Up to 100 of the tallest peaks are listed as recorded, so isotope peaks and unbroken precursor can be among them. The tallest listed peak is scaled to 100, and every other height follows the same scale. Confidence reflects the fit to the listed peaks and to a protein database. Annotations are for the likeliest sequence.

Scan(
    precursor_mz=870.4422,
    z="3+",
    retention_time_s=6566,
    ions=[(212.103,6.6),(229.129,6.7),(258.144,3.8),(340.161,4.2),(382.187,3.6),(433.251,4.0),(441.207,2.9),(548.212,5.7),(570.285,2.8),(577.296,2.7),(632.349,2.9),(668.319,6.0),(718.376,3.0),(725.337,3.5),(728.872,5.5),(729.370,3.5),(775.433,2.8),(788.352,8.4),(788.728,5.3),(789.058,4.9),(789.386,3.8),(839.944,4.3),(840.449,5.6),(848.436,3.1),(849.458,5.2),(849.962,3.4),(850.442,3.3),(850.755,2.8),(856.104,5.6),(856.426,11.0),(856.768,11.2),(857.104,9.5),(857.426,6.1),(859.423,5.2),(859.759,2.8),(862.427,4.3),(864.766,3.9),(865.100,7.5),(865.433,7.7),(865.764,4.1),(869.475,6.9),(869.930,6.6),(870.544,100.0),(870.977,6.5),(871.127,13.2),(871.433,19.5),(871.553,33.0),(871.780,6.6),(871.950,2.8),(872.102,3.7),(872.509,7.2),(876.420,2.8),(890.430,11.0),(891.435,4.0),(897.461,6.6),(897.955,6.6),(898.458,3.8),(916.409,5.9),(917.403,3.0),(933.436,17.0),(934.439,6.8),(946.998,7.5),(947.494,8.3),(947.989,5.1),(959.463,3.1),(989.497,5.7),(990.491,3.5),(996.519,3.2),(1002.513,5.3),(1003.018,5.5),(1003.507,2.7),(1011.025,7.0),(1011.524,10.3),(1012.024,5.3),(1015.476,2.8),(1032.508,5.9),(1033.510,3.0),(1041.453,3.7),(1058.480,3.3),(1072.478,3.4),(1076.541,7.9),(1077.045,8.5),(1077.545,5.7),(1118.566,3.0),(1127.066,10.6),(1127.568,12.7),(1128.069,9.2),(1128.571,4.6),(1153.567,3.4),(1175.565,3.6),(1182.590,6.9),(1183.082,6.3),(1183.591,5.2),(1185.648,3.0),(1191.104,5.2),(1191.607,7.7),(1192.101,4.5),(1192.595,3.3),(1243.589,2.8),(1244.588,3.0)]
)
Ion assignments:
b2-NH3+	212.103
b2+	229.129
y2-NH3+	258.144
b3-NH3+	340.161
b4-NH3+	441.207
y13++	775.433
y14++	839.944
y14++ M+1	840.449
precursor-NH3+++	864.766
precursor-NH3+++ M+1	865.100
precursor-NH3+++ M+2	865.433
precursor-NH3+++ M+3	865.764
y15++	897.461
y15++ M+1	897.955
y15++ M+2	898.458
y16++	946.998
y16++ M+1	947.494
y16++ M+2	947.989
y17-NH3++	1002.513
y17-NH3++ M+1	1003.018
y17++	1011.025
y17++ M+1	1011.524
y17++ M+2	1012.024
y18++	1076.541
y18++ M+1	1077.045
y18++ M+2	1077.545
y19-NH3++	1118.566
y19++	1127.066
y19++ M+1	1127.568
y19++ M+2	1128.069
y19++ M+3	1128.571
y20-NH3++	1182.590
y20-NH3++ M+1	1183.082
y20-NH3++ M+2	1183.591
y10+	1185.648
y20++	1191.104
y20++ M+1	1191.607
y20++ M+2	1192.101
y20++ M+3	1192.595
Top candidate: [+43.0058]-GKQTMQVDEHARPQTTLEQLQK [near certain]
Calculated monoisotopic mass: 2608.3027 Da; Precursor error: +0.8 ppm; Intensity explained: 34%; Cleavages seen: 9 of 21; From protein: 3-ketoacyl-CoA thiolase, mitochondrial (ACAA2, P42765)

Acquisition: The sample analysed here came from Homo sapiens. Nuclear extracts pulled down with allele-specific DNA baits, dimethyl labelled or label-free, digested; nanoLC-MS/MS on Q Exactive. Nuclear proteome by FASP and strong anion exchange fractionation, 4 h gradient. Recorded for this sample: strain: LoVo. Proteins were digested with trypsin. Precursors were fragmented using HCD.